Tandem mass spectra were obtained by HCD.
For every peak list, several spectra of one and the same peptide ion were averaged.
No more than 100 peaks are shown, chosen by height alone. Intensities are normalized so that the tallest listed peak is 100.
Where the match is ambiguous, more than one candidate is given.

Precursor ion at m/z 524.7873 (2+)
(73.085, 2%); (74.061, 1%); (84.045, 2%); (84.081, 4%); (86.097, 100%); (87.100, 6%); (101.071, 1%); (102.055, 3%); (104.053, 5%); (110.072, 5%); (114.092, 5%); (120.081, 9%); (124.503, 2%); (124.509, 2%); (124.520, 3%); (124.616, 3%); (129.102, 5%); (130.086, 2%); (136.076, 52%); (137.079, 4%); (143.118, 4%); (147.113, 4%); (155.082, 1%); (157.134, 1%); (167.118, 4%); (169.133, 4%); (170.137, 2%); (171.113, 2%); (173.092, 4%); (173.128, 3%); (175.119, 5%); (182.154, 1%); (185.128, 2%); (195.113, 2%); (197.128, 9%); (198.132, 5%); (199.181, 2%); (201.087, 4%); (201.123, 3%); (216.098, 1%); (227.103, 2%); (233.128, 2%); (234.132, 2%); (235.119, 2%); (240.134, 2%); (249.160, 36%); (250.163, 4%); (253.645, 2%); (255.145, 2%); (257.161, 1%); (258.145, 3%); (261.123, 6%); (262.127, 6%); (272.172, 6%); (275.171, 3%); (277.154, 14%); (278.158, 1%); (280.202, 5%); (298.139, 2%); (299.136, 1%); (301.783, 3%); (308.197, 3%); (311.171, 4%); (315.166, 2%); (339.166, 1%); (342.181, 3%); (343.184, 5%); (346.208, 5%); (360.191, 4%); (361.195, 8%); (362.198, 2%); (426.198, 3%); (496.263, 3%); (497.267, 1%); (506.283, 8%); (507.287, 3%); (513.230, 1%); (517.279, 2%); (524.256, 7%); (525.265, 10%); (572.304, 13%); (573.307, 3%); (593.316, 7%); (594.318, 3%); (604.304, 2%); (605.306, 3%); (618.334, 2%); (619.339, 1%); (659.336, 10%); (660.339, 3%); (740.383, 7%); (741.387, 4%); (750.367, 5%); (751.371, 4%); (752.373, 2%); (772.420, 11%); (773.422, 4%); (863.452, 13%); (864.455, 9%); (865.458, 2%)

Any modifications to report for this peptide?
No, none.

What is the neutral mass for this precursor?
1047.560 Da. Working: subtract the proton mass 1.00728 from the m/z, then multiply by 2.

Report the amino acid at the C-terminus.
Lysine [K].

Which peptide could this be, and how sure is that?
YLLSPEAQK
Certainty: firm

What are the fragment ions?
{"147.113": "y1", "275.171": "y2", "346.208": "y3", "572.304": "y5", "659.336": "y6", "772.420": "y7", "277.154": "b2", "129.102": "y1-H2O", "130.086": "y1-NH3", "257.161": "y2-H2O", "258.145": "y2-NH3", "249.160": "a2", "173.092": "EA-CO internal", "173.128": "LS-CO internal", "201.087": "EA internal", "201.123": "LS internal", "227.103": "PE internal", "298.139": "PEA internal", "426.198": "PEAQ internal", "84.045": "Imm-E-H2O", "84.081": "Imm-K-NH3", "86.097": "Imm-L/I", "101.071": "Imm-Q", "102.055": "Imm-E", "136.076": "Imm-Y", "87.100": "Imm-L/I 13C", "137.079": "Imm-Y 13C", "250.163": "a2 13C", "278.158": "b2 13C", "573.307": "y5 13C", "660.339": "y6 13C", "773.422": "y7 13C"}

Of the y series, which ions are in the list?
y1, y2, y3, y5, y6 and y7.

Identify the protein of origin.
Phage T7 exclusion protein (pifA, P96329), residues 124 to 132.